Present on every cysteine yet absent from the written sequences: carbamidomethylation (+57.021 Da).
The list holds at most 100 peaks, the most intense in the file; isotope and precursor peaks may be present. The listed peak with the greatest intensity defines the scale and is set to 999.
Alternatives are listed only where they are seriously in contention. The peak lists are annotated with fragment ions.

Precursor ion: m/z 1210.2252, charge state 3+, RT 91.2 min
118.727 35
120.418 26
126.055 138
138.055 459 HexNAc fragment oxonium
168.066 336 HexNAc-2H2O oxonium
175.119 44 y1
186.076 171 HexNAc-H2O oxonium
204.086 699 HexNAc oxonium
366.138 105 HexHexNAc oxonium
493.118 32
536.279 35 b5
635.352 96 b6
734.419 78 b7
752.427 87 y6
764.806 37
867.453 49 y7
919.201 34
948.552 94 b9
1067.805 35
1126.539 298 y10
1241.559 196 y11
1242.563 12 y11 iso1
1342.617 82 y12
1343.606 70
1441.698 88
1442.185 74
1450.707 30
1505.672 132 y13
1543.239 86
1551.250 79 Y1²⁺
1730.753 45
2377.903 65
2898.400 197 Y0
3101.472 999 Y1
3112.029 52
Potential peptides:
- IIDGHVVTIN[Glycan:HexNAc2Hex2]ETTYTDGSDDYSTLIR, probability 0.90
Precursor mass error: -1.0 ppm; Matched intensity: 83%; Bond coverage: 11 of 25; Observed mass: 3627.654 Da; Stretches of unproven order: I1-H5, T8-I9, N10-T13, G17-D19, Y21-I25

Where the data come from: Sampled organism(s): Apis mellifera. The sample: material: crude venom. The peptides result from digestion with trypsin. Acquisition was done on Q Exactive HF-X.